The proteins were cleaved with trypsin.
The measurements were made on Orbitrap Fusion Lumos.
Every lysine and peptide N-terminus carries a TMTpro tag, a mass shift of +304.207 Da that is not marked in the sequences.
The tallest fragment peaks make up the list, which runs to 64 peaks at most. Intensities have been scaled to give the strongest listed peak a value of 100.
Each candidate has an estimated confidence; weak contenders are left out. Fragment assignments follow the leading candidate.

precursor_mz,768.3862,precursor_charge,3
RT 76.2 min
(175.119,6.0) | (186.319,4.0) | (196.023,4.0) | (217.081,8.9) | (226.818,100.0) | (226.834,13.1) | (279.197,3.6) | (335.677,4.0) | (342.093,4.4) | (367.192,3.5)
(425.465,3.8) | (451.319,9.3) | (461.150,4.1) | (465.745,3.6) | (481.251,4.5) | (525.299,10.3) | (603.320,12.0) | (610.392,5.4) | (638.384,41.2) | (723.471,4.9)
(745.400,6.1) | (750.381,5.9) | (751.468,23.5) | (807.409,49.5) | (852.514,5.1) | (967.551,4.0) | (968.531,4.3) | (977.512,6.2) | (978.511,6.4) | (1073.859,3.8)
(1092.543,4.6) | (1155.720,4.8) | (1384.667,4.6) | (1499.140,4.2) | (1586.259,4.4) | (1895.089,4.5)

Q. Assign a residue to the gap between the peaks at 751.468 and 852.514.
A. A residue mass of 101.048, that of threonine (T), matches the observed gap of 101.046.

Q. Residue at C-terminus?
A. Arginine (R).

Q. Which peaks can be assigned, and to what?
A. 175.119 = y1; 217.081 = int(TD); 461.150 = int(TDED); 525.299 = b2; 603.320 = y5; 610.392 = a3; 638.384 = b3; 723.471 = a4; 751.468 = b4; 807.409 = y7; 852.514 = b5; 977.512 = y9; 978.511 = y9 iso1; 1092.543 = y10

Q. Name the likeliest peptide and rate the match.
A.
1. YGLITDEDDGIGFSQVNR 99%

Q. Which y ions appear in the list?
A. y1, y5, y7, y9 and y10.